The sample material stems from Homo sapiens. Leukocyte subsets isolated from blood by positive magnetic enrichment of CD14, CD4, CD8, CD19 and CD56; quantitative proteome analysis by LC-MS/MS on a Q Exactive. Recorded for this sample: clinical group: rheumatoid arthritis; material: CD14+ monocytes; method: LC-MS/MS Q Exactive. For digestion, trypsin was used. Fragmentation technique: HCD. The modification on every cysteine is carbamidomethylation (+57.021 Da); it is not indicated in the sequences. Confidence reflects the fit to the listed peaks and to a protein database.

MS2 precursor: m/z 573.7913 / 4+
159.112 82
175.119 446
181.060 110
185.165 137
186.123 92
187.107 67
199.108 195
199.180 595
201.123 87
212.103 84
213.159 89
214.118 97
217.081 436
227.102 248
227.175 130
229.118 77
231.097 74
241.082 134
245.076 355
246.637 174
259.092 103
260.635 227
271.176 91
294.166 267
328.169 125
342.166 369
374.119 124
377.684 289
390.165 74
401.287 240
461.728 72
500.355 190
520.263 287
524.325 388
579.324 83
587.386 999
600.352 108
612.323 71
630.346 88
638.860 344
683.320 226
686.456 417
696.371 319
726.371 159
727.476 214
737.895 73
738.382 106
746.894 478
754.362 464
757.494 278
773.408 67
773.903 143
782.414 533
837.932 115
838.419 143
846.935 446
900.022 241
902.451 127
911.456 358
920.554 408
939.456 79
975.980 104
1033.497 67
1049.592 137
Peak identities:
175.119,y1
199.180,a2
227.175,b2
374.119,internal DEE
524.325,y8++
579.324,y4
630.346,y10-NH3++
638.860,y10++
696.371,y11++
737.895,y12-H2O++
738.382,y12-NH3++
746.894,y12++
773.408,y13-H2O++
773.903,y13-NH3++
782.414,y13++
837.932,y14-H2O++
838.419,y14-NH3++
846.935,y14++
902.451,y15-H2O++
911.456,y15++
975.980,y16++
1033.497,y17++
Candidate peptides:
- LLDEEEATDNDLRAKFKER - 99%
Elemental formula: C97H158N28O36 | Monoisotopic mass: 2291.1394 Da | Precursor mass error: -1.4 ppm | Matched intensity: 38% | Bond coverage: 11 of 18 | Source protein: Programmed cell death 6-interacting protein (PDCD6IP, Q8WUM4) | Organism: Homo sapiens | Order not fixed by the main ion series: N10-D11, L12-K15, F16-E18